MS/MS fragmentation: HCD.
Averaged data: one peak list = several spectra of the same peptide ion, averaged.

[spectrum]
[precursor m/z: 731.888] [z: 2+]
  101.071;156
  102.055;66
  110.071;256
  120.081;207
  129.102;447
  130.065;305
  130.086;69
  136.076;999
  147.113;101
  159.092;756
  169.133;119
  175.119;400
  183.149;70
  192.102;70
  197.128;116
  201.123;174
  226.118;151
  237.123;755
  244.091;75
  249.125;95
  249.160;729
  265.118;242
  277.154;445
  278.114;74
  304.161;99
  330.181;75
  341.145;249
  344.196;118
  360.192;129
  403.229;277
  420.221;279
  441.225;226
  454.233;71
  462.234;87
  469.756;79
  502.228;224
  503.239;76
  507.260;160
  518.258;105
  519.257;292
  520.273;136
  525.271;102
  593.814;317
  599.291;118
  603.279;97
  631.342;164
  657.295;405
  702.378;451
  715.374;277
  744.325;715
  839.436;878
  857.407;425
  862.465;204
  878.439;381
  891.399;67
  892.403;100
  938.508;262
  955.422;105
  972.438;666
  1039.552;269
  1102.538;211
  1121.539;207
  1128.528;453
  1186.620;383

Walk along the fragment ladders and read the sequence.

The precursor's neutral mass is 1461.761 Da, given m/z 731.888 and charge 2+.

y ladder from the C-terminus, baseline water + proton = 19.018:
y1 175.119: +156.101 = R
y2 304.161: +129.042 = E
y3 403.229: +99.068 = V
y4 518.258: +115.029 = D
y5 631.342: +113.084 = L/I
y6 702.378: +71.036 = A
y7 839.436: +137.058 = H
y8 938.508: +99.072 = V
y9 1039.552: +101.044 = T
y10 1186.620: +147.068 = F
From the last y ion up to MH+: 276.15 = perhaps L/I + Y (order unknown)

The b series goes from the N-terminus, and its starting value is a proton (1.007):
b2 277.154: +276.147 = perhaps L/I + Y (order unknown)
b4 525.271: +248.117 = perhaps F + T (order unknown)

From these steps alone: (276.147 Da)FTVHALDVER. L is written for L/I.

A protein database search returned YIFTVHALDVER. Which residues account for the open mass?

YI accounts for the 276.147 gap (calc. 276.147).
The whole peptide comes to 1461.762 Da, against 1461.761 measured.

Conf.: 99%
Peak assignments:
ion	m/z
imm. E	102.055
imm. H	110.071
imm. F	120.081
imm. Y	136.076
y1	175.119
internal TV	201.123
internal FT	249.125
a2	249.160
b2	277.154
y2	304.161
y3	403.229
y7++	420.221
y8++	469.756
b4-H2O	507.260
y4	518.258
b4	525.271
y10++	593.814
y5	631.342
y6	702.378
y7	839.436
y8	938.508
y9	1039.552
y10	1186.620